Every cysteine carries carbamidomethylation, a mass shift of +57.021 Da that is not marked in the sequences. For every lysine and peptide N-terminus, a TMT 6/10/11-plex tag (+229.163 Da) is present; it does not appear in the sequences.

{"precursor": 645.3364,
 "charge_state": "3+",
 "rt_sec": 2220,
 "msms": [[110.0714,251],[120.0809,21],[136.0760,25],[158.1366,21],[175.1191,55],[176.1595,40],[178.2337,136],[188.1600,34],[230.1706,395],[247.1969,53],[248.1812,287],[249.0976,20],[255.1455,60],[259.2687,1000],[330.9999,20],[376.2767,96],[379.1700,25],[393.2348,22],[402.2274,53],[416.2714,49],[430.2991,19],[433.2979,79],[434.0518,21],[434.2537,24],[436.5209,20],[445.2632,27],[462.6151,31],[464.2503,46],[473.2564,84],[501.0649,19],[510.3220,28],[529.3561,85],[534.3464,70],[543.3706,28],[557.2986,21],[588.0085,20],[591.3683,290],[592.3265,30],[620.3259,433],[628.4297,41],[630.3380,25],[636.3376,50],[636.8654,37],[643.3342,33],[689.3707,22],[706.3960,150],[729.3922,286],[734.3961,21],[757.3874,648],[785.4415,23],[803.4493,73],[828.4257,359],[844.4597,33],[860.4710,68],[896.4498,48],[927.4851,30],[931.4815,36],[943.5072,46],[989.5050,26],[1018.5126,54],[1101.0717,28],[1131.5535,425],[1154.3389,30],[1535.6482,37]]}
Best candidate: GGEFHAVM[Oxidation]GPN[Deamidated]GTGK (0.99)
PTMs: oxidation on M8 and deamidation on N11; Molecular formula: C78[13C]8H134N20[15N]2O26S; Share of listed intensity explained: 61%; Backbone bonds with an ion: 12 of 14; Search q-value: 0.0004; Protein match: Vegetative protein 296 (sufC, P80866); Location: 30-44; Organism: Bacillus subtilis
Annotated peaks:
  757.3874 b5
  620.3259 b4
  1131.5535 b9
  230.1706 intact tag
  828.4257 b6
  591.3683 y4
  729.3922 a5
  110.0714 H immonium
  706.3960 y5
  376.2767 y1
  473.2564 b3
  433.2979 y2
  803.4493 y6
  534.3464 y3
  860.4710 y7
  402.2274 y6²⁺
  416.2714 y2-NH3
  943.5072 y8-CH4SO
  464.2503 b7²⁺
  927.4851 b7
  445.2632 a3
  989.5050 y8-H2O
  785.4415 y6-H2O
  689.3707 y5-NH3
  120.0809 F immonium

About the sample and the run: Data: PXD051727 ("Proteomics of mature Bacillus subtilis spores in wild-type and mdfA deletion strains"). The analysed material came from Bacillus subtilis PY79. Conditions of this sample: strain: PY79; material: mature spores; extract: high pH reversed-phase peptide fraction; fraction: 7. The proteins had been digested by trypsin. Acquired on Orbitrap Fusion.